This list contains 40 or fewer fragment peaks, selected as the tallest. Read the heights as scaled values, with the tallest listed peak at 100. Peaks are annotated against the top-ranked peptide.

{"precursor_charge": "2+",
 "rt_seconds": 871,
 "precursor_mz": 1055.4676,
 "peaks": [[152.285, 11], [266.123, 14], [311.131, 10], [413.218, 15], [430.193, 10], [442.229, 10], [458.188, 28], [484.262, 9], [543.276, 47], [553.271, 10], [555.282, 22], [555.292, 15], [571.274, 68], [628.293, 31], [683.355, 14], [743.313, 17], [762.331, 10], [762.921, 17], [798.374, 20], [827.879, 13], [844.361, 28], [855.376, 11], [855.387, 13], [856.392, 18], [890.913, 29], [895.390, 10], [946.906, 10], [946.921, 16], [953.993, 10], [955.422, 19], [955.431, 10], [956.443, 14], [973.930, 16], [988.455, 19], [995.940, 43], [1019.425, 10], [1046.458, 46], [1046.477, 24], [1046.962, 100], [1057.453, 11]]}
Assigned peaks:
ion	m/z
y4	413.22
y6 +AA	555.29
y7 +Q	683.36
y8 +D	798.37
y17²⁺	855.39
y18²⁺ +A	890.91
y19²⁺ +E	955.43
b5	458.19
b6 +I	571.27
b7 +G	628.29
b8 +D	743.31
b9 +T	844.36
b20²⁺	995.94
y19-NH3²⁺	946.92
b6-H2O	553.27
a5	430.19
a6	543.28
parent-H2O²⁺	1046.46
parent-NH3²⁺	1046.96
int(AGH)	266.12
Sequences that fit:
  AEEAGIGDTPNQEDQAAGHVT | 99%
PTMs: none
Chemical formula: C85H132N26O37
Error: -1.9 ppm
Matched intensity: 68%
Species: Mus musculus

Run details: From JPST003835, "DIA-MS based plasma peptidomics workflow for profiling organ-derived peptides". Biological source: Mus musculus. Sample details: material: kidney; extract: endogenous peptide extract. The spectra come from peptides that were not subjected to protease digestion. Acquired on timsTOF HT.